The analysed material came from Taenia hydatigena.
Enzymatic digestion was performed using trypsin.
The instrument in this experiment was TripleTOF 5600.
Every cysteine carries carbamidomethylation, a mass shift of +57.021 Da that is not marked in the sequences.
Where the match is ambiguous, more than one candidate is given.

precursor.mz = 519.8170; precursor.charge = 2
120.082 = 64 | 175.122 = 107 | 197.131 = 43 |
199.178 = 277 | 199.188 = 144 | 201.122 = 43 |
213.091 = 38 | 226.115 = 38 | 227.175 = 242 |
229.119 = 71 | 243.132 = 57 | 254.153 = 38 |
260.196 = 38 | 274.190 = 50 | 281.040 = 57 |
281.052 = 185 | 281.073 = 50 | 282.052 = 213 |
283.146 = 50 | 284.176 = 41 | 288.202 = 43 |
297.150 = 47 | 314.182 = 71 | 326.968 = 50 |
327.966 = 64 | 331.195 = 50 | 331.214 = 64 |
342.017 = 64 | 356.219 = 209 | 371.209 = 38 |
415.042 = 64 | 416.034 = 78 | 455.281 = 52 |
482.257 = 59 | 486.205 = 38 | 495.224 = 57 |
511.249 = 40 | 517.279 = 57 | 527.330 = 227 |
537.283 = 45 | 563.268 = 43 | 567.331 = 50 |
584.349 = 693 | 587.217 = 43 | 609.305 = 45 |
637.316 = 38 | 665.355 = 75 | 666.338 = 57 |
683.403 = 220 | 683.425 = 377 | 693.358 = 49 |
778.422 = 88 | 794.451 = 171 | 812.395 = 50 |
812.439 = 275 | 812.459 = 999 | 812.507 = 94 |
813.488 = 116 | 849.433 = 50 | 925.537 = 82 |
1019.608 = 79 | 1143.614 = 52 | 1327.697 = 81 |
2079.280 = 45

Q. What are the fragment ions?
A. 175.122 [y1+]; 274.190 [y2+]; 331.214 [y3+]; 527.330 [y5+]; 584.349 [y6+]; 683.425 [y7+]; 812.459 [y8+]; 925.537 [y9+]; 227.175 [b2+]; 356.219 [b3+]; 455.281 [b4+]; 314.182 [y3-NH3+]; 567.331 [y6-NH3+]; 794.451 [y8-H2O+]; 199.178 [a2+]; 201.122 [int. EV-CO]; 229.119 [int. EV]; 243.132 [int. IE]

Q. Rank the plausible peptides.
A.
1) LIEVGPVGVR	very high

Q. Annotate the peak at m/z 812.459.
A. m/z 812.459 is labelled y8+, which refers to the last 8 residues (EVGPVGVR), charge 1+.

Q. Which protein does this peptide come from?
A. Ankyrin-3 (TcWFU_001225, A0ABR4Q8Q1, Taenia crassiceps), residues 1055 to 1064.

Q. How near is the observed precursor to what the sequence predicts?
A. Referenced to the computed m/z of 519.8189, the error is -3.7 ppm.